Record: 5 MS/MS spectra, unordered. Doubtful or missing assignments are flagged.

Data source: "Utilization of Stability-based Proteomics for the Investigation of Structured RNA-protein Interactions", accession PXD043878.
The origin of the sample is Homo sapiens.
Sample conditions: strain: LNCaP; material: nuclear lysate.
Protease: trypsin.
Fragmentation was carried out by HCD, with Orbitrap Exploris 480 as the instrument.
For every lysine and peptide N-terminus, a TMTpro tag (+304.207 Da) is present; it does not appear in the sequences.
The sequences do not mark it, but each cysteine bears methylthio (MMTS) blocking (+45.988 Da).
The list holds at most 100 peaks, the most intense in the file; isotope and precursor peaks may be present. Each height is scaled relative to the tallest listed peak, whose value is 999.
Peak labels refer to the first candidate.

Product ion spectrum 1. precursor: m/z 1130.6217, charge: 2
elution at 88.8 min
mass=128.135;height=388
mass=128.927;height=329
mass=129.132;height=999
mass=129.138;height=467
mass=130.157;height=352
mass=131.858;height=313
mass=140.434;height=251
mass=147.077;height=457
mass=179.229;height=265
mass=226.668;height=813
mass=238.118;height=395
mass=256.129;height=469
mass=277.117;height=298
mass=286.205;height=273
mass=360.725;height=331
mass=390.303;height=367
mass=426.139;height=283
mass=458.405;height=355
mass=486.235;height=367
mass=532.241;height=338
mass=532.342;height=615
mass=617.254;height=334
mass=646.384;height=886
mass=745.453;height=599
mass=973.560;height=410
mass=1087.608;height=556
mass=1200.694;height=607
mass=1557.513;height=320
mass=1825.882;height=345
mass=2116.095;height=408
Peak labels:
147.077,y1
532.342,b2
646.384,b3
745.453,b4
973.560,b6
1087.608,b7
1200.694,b8
390.303,a1
238.118,int(PGT-H2O)
256.129,int(PGT)
277.117,int(FE)
532.241,int(PGTFE)
128.135,tag reporter
129.132,tag reporter
129.138,tag reporter
Ranked matches:
1) INNVIDNLIVAPGTFEVQ | probable

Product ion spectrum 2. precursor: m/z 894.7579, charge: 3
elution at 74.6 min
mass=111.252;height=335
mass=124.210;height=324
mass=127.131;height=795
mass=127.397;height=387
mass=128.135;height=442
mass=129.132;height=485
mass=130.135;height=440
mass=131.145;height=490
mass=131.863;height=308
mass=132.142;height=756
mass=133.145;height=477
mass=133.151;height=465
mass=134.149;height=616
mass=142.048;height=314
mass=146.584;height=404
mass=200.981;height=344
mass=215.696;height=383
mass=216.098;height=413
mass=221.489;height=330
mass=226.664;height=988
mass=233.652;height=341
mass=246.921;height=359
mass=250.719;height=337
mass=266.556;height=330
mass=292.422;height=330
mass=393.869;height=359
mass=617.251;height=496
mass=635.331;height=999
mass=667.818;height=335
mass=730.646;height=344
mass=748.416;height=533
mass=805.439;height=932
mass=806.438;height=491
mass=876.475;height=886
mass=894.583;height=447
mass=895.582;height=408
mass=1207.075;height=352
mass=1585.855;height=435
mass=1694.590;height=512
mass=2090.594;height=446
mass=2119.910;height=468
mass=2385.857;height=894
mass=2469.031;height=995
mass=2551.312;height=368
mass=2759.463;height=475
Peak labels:
635.331,b4
748.416,b5
805.439,b6
876.475,b7
127.131,tag reporter
128.135,tag reporter
129.132,tag reporter
130.135,tag reporter
131.145,tag reporter
132.142,tag reporter
133.145,tag reporter
133.151,tag reporter
134.149,tag reporter
806.438,b6+i
Ranked matches:
1) EGSGIGAIDSNLDWSHNFTNML | possible

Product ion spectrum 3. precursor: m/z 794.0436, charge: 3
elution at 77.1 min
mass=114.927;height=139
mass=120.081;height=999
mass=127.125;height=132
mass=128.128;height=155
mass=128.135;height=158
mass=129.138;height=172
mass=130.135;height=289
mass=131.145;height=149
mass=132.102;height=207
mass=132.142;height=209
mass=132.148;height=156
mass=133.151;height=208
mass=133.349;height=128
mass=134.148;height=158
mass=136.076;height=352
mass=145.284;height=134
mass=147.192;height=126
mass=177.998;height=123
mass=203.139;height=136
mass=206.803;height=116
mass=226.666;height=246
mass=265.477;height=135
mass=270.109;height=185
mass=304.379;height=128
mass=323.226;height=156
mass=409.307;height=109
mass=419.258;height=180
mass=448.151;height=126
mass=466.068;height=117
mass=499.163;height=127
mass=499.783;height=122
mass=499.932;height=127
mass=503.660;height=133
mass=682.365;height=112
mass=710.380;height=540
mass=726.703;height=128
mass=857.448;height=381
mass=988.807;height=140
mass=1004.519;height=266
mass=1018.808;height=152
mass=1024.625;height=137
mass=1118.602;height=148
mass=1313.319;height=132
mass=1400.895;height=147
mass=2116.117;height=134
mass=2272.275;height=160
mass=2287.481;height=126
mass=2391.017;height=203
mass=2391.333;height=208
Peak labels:
203.139,y2
419.258,b1
710.380,b3
857.448,b4
1004.519,b5
270.109,int(PDG)
448.151,int(GENM[Oxidation])
120.081,immonium F
136.076,immonium Y
127.125,tag reporter
128.128,tag reporter
128.135,tag reporter
129.138,tag reporter
130.135,tag reporter
131.145,tag reporter
132.142,tag reporter
132.148,tag reporter
133.151,tag reporter
134.148,tag reporter
Ranked matches:
1) NYQFFIGENM[Oxidation]NPDGMVAL | possible
2) NYQFFIGENMNPDGM[Oxidation]VAL | unlikely

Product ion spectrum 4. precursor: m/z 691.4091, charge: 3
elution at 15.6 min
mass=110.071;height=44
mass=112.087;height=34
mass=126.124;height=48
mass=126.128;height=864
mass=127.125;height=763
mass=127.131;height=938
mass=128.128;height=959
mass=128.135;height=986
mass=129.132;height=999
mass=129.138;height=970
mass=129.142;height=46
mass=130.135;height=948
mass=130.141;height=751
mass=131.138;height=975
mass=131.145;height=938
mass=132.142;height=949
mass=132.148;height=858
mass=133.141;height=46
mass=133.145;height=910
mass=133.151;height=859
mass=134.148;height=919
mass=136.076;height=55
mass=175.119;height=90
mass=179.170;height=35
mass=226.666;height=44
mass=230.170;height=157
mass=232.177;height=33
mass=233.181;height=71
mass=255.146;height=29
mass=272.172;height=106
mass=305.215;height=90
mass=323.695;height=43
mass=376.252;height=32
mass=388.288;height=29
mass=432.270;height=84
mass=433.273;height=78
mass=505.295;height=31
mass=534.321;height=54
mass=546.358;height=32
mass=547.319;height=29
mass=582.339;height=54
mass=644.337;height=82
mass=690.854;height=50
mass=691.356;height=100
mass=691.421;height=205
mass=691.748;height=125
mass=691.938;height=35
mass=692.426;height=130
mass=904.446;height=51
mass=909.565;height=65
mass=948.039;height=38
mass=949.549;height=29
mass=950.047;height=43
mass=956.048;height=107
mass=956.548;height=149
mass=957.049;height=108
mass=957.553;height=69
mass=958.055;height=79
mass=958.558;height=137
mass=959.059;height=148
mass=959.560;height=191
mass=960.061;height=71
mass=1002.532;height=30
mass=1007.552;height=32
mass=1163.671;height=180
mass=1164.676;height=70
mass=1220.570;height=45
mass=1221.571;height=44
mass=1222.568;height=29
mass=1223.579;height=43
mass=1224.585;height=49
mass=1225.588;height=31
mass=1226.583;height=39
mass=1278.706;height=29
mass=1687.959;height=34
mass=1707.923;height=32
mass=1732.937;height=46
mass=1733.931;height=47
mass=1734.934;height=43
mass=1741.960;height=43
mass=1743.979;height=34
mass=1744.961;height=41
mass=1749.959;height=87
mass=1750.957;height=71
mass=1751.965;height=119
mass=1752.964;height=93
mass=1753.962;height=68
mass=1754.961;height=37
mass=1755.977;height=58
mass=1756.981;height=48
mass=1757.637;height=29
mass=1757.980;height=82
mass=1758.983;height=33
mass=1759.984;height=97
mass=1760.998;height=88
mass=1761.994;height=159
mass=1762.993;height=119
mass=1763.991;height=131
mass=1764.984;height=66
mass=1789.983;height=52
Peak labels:
175.119,y1
272.172,y2
644.337,y6
1163.671,y8
582.339,y8^2
1278.706,y9
909.565,b3
255.146,y2-NH3
112.087,immonium R-NH3
305.215,intact tag
126.124,tag reporter
126.128,tag reporter
127.125,tag reporter
127.131,tag reporter
128.128,tag reporter
128.135,tag reporter
129.132,tag reporter
129.138,tag reporter
129.142,tag reporter
130.135,tag reporter
130.141,tag reporter
131.138,tag reporter
131.145,tag reporter
132.142,tag reporter
132.148,tag reporter
133.141,tag reporter
133.145,tag reporter
133.151,tag reporter
134.148,tag reporter
1164.676,y8+i
Ranked matches:
1) GKDSKPSSTPR | confident

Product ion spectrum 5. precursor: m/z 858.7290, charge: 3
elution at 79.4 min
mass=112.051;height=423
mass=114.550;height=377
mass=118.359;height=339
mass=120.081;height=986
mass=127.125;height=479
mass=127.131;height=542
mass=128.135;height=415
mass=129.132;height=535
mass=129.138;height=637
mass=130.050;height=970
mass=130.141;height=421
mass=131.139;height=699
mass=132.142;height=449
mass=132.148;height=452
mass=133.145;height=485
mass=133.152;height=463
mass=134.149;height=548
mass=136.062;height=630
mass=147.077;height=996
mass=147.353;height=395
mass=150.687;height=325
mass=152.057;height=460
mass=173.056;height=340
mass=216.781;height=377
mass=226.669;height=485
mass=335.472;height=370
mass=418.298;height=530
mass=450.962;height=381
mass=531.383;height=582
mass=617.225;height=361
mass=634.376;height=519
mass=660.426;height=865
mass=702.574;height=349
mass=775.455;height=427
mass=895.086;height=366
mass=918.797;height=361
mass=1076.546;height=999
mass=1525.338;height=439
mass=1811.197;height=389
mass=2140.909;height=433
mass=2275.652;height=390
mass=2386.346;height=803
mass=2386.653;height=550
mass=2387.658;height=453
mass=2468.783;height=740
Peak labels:
147.077,y1
418.298,b1
531.383,b2
660.426,b3
775.455,b4
1076.546,b7
120.081,immonium F
127.125,tag reporter
127.131,tag reporter
128.135,tag reporter
129.132,tag reporter
129.138,tag reporter
130.141,tag reporter
131.139,tag reporter
132.142,tag reporter
132.148,tag reporter
133.145,tag reporter
133.152,tag reporter
134.149,tag reporter
Ranked matches:
1) LLEDGEDFNLGDALDSSNSMQ | probable